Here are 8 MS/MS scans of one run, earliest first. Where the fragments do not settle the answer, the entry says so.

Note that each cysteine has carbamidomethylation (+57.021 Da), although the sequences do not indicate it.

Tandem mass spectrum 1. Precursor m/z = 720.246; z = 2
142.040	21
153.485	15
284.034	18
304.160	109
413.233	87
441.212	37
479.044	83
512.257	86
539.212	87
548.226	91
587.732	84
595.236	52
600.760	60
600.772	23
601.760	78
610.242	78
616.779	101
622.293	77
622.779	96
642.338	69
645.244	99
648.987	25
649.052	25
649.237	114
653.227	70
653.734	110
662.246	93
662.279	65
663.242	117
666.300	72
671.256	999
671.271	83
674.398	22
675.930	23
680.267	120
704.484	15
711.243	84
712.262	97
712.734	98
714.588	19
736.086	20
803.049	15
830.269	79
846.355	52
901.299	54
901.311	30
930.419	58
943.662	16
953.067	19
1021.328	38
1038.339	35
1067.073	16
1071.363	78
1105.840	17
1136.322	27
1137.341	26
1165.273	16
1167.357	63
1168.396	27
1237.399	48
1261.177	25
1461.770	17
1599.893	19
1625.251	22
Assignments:
304.160,y(2)+
512.257,b(5)-H3PO4+
548.226,y(4)+
610.242,b(5)+
645.244,y(5)-H2O+
671.256,precursor-H3PO4++
711.243,precursor-H2O++
830.269,y(6)+
901.299,y(7)+
1038.339,b(9)-H3PO4+
1071.363,y(9)-H3PO4+
1136.322,b(9)+
Shortlist: {"RNTS[Phospho]AS[Phospho]DEDER": "70%", "RNT[Phospho]SAS[Phospho]DEDER": "30%"}
The fragments leave the site open.

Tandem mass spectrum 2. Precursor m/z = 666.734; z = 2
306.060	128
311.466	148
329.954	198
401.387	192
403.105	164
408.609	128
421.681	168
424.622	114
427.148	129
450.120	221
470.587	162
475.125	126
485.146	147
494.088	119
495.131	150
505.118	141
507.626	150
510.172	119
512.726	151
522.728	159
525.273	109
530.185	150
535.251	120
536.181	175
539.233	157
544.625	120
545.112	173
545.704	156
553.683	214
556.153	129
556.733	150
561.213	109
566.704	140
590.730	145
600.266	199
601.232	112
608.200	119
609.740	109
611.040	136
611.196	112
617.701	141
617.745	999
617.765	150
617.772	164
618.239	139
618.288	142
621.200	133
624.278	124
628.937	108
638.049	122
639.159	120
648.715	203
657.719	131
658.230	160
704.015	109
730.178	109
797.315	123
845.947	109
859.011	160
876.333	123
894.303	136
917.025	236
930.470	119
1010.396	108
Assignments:
525.273,y(5)-H3PO4+
617.745,precursor-H3PO4++
657.719,precursor-H2O++
658.230,precursor-NH3++
797.315,y(7)+
1010.396,y(10)-H3PO4+
Shortlist: {"SHS[Phospho]GSSSPS[Phospho]PSR": "15%", "S[Phospho]HSGSSSPS[Phospho]PSR": "10%", "SHSGSSS[Phospho]PS[Phospho]PSR": "10%", "SHS[Phospho]GSSSPSPS[Phospho]R": "10%"}
The fragments leave the site open.

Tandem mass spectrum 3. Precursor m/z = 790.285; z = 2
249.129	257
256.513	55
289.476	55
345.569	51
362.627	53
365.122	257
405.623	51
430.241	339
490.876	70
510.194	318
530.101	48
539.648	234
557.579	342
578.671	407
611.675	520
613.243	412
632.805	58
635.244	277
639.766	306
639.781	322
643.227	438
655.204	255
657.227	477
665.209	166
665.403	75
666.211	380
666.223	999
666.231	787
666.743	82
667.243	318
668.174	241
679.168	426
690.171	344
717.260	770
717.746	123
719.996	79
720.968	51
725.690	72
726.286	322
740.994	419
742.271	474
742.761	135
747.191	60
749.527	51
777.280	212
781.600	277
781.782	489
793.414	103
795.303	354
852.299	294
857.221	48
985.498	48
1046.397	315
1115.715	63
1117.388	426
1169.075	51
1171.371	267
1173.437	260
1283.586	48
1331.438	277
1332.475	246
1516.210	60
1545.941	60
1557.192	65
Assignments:
613.243,b(5)+
635.244,y(5)+
657.227,y(11)-H2O++
666.223,y(11)++
852.299,y(7)+
1331.438,y(11)+
Shortlist: {"FTCGFDGCGSTY[Phospho]K": "85%"}

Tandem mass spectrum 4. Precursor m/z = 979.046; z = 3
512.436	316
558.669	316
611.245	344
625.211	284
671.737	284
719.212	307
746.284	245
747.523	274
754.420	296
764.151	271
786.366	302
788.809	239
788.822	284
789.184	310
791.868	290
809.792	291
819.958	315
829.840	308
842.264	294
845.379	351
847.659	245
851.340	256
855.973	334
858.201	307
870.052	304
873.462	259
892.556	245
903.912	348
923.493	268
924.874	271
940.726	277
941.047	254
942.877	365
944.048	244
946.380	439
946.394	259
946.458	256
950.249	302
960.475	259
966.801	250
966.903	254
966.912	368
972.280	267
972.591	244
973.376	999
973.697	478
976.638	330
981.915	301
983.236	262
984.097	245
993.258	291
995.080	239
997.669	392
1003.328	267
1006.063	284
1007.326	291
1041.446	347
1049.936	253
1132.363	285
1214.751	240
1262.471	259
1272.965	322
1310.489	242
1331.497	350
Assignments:
671.737,y(11)-NH3++
788.822,b(14)++
845.379,b(15)++
946.394,precursor-H3PO4+++
966.912,b(17)++
973.376,precursor-NH3+++
1003.328,y(8)+
1041.446,b(10)+
1132.363,y(9)+
1272.965,b(22)++
Shortlist: {"HSTSPSLDSEYNEELNEDDS[Phospho]QSDEK": "55%", "HSTSPSLDSEYNEELNEDDSQS[Phospho]DEK": "35%"}
The fragments leave the site open.

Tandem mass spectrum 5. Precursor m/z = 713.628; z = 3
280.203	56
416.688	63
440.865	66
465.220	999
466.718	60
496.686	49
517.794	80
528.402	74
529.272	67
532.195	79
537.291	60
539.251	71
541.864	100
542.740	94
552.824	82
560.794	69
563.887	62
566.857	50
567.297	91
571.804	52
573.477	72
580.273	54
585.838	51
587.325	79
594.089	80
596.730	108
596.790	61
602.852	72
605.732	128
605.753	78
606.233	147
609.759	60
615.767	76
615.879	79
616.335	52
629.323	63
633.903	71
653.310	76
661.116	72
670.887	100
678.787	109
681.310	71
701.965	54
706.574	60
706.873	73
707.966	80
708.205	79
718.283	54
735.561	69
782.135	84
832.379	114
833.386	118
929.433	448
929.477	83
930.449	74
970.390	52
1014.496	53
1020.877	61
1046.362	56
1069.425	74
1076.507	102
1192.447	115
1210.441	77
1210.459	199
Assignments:
416.688,y(7)++
465.220,y(8)++
532.195,b(8)++
596.730,b(9)-H2O++
605.732,b(9)++
606.233,b(9)++ isotope
653.310,y(11)++
707.966,precursor-NH3+++
832.379,y(7)+
833.386,y(7)+ isotope
929.433,y(8)+
1046.362,b(8)-NH3+
1076.507,y(9)+
1192.447,b(9)-H2O+
1210.459,b(9)+
Shortlist: {"ERTS[Phospho]S[Phospho]LTQFPPSQSEER": "35%", "ERT[Phospho]SS[Phospho]LTQFPPSQSEER": "15%", "ERT[Phospho]S[Phospho]SLTQFPPSQSEER": "15%", "ERTSS[Phospho]LT[Phospho]QFPPSQSEER": "10%"}
The fragments leave the site open.

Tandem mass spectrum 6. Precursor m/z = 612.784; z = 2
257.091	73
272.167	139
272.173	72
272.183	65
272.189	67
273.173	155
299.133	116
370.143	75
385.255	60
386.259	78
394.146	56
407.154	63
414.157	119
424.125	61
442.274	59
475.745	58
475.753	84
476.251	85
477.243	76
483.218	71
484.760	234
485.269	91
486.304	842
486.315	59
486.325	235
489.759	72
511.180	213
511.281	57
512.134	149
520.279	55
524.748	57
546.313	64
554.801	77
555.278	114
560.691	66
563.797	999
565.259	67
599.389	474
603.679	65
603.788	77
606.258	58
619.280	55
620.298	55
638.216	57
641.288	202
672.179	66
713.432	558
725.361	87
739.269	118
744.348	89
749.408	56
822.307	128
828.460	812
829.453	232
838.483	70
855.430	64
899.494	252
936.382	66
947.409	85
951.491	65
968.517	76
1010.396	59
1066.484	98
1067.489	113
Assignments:
272.173,y(2)+
299.133,b(4)-H3PO4+
385.255,y(3)+
414.157,b(5)-H3PO4+
484.760,y(9)-H3PO4++
486.304,y(4)+
512.134,b(5)+
520.279,y(10)-H3PO4++
524.748,y(9)-H2O++
563.797,precursor-H3PO4++
599.389,y(5)+
603.788,precursor-H2O++
641.288,b(7)-H3PO4+
713.432,y(6)+
739.269,b(7)+
822.307,b(8)-H2O+
828.460,y(7)+
855.430,b(9)-H3PO4+
899.494,y(8)+
936.382,b(9)-NH3+
968.517,y(9)-H3PO4+
1066.484,y(9)+
1067.489,y(9)+ isotope
Shortlist: {"SAS[Phospho]ADNLTLPR": "95%"}

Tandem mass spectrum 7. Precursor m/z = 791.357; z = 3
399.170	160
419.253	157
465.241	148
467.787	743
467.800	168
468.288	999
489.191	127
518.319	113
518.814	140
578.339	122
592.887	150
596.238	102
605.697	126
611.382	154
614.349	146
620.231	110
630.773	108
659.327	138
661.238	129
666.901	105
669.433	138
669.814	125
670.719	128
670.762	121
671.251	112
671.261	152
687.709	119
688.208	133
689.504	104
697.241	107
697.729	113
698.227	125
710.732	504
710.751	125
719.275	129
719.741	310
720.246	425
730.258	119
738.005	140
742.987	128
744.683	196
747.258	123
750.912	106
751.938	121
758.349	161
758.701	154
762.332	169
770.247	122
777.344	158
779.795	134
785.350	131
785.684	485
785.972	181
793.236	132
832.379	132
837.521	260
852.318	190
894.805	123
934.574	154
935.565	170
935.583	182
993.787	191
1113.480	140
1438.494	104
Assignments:
399.170,b(6)++
467.787,y(9)++
518.319,y(10)++
620.231,b(10)-H3PO4++
669.433,y(6)+
670.762,b(11)-H3PO4++
671.261,b(11)-H3PO4++ isotope
710.732,b(11)-H2O++
719.275,b(12)-H3PO4++
719.741,b(11)++
720.246,b(11)++ isotope
758.701,precursor-H3PO4+++
785.350,precursor-H2O+++
785.684,precursor-NH3+++
837.521,y(8)+
852.318,b(14)++
934.574,y(9)+
935.583,y(9)+ isotope
1113.480,b(19)++
1438.494,b(11)+
Shortlist: {"KRESES[Phospho]ES[Phospho]DETPPAAPQLIK": "35%", "KRES[Phospho]ESES[Phospho]DETPPAAPQLIK": "30%", "KRES[Phospho]ES[Phospho]ESDETPPAAPQLIK": "20%"}
The fragments leave the site open.

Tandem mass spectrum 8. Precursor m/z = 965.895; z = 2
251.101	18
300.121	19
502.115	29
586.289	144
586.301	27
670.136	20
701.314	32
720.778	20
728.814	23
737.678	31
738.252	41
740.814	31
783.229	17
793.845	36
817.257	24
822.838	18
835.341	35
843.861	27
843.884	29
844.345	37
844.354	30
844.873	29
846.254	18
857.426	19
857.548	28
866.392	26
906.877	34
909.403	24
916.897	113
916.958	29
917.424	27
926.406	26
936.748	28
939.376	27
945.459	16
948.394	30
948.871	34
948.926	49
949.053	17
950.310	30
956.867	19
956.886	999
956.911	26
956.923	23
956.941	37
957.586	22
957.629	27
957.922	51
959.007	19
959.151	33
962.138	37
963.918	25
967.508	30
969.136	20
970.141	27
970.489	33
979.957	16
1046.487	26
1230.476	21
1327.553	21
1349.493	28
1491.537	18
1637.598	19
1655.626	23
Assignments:
586.289,y(4)+
701.314,y(5)+
728.814,y(10)++
835.341,y(12)-NH3++
843.861,y(12)++
857.426,y(6)+
916.897,precursor-H3PO4++
956.886,precursor-H2O++
970.489,y(7)+
1230.476,b(9)+
1327.553,y(9)+
1491.537,b(11)-NH3+
1637.598,b(12)-H2O+
1655.626,b(12)+
Shortlist: {"EDTEEY[Phospho]NLRDYFEK": "99%"}

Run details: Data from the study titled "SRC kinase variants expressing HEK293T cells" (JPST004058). This sample is of Homo sapiens origin. Sample conditions: strain: HEK293T; material: cell lysate; extract: TiO2 phosphopeptide enrichment. Proteins were cut into peptides with trypsin.